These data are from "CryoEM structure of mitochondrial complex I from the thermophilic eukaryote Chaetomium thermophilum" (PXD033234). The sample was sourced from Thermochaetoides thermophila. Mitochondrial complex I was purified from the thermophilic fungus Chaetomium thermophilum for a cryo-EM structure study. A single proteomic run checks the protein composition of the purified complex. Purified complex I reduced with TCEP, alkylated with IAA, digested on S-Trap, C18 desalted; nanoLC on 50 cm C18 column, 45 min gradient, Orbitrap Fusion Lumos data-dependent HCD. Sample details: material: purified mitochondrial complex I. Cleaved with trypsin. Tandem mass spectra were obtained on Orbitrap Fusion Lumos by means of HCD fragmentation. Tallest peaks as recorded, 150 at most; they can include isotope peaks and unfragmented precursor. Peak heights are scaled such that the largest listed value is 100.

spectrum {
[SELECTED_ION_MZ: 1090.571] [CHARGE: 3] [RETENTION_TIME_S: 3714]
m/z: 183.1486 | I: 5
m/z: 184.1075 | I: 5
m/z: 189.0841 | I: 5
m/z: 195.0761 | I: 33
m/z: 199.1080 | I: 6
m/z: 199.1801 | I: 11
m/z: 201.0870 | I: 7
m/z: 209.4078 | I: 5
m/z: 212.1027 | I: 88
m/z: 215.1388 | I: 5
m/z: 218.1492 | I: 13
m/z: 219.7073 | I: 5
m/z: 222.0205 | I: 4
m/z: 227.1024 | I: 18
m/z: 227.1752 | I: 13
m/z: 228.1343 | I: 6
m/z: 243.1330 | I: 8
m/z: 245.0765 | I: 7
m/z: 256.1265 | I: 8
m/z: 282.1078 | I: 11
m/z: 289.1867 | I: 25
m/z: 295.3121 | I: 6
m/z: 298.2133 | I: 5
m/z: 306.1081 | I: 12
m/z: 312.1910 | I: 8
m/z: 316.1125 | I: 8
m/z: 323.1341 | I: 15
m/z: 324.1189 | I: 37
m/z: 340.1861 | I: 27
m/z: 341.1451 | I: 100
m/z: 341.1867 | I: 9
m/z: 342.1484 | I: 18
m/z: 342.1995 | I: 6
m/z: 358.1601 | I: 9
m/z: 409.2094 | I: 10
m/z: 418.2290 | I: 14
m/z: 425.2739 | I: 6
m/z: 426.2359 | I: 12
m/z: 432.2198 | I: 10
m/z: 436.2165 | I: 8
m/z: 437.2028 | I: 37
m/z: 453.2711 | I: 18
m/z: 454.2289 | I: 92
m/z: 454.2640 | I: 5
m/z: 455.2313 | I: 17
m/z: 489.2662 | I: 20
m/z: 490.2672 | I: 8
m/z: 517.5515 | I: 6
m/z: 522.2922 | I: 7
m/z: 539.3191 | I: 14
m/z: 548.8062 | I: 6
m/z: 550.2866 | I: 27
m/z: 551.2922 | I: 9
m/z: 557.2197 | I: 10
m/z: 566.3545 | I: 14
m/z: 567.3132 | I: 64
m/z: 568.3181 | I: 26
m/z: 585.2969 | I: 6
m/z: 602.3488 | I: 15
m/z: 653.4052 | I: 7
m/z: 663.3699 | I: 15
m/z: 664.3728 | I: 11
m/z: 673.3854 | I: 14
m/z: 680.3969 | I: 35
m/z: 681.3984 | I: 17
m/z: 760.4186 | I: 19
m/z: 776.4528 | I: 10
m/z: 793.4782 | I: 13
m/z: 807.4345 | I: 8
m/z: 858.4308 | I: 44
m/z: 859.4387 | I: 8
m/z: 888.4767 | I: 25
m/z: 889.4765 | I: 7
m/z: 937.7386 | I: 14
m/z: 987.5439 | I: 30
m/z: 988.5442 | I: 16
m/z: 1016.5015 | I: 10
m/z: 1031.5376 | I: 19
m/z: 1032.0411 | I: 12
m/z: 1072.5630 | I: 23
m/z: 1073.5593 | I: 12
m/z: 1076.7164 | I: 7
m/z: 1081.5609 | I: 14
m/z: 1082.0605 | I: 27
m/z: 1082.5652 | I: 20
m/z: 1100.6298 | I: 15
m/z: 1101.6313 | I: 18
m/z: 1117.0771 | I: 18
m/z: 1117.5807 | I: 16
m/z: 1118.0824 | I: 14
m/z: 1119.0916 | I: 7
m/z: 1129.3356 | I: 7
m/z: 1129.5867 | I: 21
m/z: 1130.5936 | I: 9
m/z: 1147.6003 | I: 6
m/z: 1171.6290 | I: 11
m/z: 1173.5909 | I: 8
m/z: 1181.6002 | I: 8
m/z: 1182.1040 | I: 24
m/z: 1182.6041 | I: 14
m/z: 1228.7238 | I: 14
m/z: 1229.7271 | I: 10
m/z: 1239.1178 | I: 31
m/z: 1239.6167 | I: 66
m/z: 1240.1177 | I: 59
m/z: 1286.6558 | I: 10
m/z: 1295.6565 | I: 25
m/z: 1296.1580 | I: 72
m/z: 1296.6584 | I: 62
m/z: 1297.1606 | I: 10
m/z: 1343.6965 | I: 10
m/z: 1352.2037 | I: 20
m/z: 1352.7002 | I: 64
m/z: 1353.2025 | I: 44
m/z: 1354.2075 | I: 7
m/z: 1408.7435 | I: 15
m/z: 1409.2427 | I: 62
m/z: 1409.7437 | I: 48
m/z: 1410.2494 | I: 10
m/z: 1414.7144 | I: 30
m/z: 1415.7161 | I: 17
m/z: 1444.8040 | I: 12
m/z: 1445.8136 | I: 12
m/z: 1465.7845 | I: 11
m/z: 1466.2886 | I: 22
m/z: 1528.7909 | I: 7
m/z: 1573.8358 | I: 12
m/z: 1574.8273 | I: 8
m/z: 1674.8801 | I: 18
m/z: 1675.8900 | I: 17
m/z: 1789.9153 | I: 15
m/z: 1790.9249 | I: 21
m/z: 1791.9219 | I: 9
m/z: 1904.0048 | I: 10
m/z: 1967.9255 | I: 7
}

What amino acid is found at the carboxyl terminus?
Lysine [K].

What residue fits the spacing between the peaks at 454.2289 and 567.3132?
Difference 113.0843, in line with leucine or isoleucine (L/I) (residue mass 113.0841).

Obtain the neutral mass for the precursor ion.
3268.691 Da, calculated as (m/z − 1.00728) × 3.

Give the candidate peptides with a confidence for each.
NPEILLLDEATSALDTESEKIVQSALAEAAK, 99%

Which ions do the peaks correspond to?
b3 at 341.1451, b4 at 454.2289, b2 at 212.1027, y25^2+ iso1 at 1296.1580, y24^2+ iso1 at 1239.6167, y26^2+ iso1 at 1352.7002, b5 at 567.3132, y25^2+ iso2 at 1296.6584, y24^2+ iso2 at 1240.1177, y26^2+ iso2 at 1353.2025, b4-NH3 at 437.2028, b3-NH3 at 324.1189, b6 at 680.3969, b2-NH3 at 195.0761, y24^2+ at 1239.1178, y10 at 987.5439, internal PEI at 340.1861, b5-NH3 at 550.2866, y21^2+ iso1 at 1082.0605, b5 iso1 at 568.3181, y3 at 289.1867, y9 at 888.4767, y25^2+ at 1295.6565, y21-H2O^2+ at 1072.5630, y17 iso1 at 1790.9249, y26^2+ at 1352.2037, y21^2+ iso2 at 1082.5652, y5 at 489.2662, y8 at 760.4186, y16 at 1674.8801, y22^2+ at 1117.0771, internal PE at 227.1024, y11 iso1 at 1101.6313, b3 iso1 at 342.1484, internal PEIL at 453.2711, y16 iso1 at 1675.8900, b4 iso1 at 455.2313, b6 iso1 at 681.3984, y10 iso1 at 988.5442, y22^2+ iso1 at 1117.5807, b3-H2O at 323.1341, b6-NH3 at 663.3699, y17 at 1789.9153, y11 at 1100.6298, y6 at 602.3488, y27^2+ at 1408.7435, y22^2+ iso2 at 1118.0824, internal PEILL at 566.3545, y21^2+ at 1081.5609, y7 at 673.3854, y4 at 418.2290, y12 at 1228.7238, a5 at 539.3191, internal IL at 227.1752, b7 at 793.4782, y2 at 218.1492, a4 at 426.2359, y14 iso1 at 1445.8136, y15 at 1573.8358, y14 at 1444.8040, internal IL-CO at 199.1801, b6-NH3 iso1 at 664.3728, y25^2+ iso3 at 1297.1606, y12 iso1 at 1229.7271, b7-NH3 at 776.4528, y26-NH3^2+ at 1343.6965, y25-H2O^2+ at 1286.6558, b5-NH3 iso1 at 551.2922, internal LDE at 358.1601, internal PEI iso1 at 341.1867, y17 iso2 at 1791.9219, internal EI at 243.1330, y15 iso1 at 1574.8273, b4-H2O at 436.2165, y23^2+ at 1181.6002, y5 iso1 at 490.2672, internal DEA at 316.1125, internal EA at 201.0870, internal DE at 245.0765, y9 iso1 at 889.4765, internal VQ at 228.1343, internal PE-CO at 199.1080, internal LLD at 342.1995, a2 at 184.1075, internal EI-CO at 215.1388
Probable second peptide in the scan: QGADILYTATIPLTTAILGGEVTIPTLDGEAR/3 at m/z 1090.92, with y4 at 432.2198, y8 at 858.4308, b11 at 1147.6003, y11 at 1171.6290, y14 at 1414.7144